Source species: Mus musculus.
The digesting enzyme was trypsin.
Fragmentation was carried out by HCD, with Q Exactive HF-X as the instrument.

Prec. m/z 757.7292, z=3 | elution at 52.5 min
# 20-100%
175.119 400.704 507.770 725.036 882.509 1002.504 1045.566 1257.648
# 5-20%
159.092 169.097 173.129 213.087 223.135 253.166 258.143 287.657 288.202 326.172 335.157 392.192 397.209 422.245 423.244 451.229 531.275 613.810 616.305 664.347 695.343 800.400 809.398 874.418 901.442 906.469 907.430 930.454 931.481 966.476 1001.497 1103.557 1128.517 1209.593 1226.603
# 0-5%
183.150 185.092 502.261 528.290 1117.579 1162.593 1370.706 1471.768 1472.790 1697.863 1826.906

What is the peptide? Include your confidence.
1) LRAALEEVYPDLTPEENRR, 99%

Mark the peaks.
175.12 y1, 185.09 PD-CO internal, 213.09 PD internal, 223.14 y3++, 253.17 b2-NH3, 287.66 y4++, 326.17 PDL internal, 392.19 y6-NH3++, 400.70 y6++, 451.23 y7++, 507.77 y8++, 613.81 y10++, 695.34 y11++, 800.40 y6, 809.40 y13++, 882.51 b8, 901.44 y7, 930.45 y15++, 1001.50 y17++, 1045.57 b9, 1209.59 y10-NH3, 1226.60 y10, 1257.65 b11, 1471.77 b13, 1697.86 b15, 1826.91 b16

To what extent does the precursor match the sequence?
Theory gives m/z 757.7291; the error is then +0.1 ppm.

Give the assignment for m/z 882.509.
It is b8 at m/z 882.509: the first 8 residues (LRAALEEV), charge 1+.

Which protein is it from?
5'-3' exoribonuclease 2 (Xrn2, Q9DBR1), residues 658 to 676.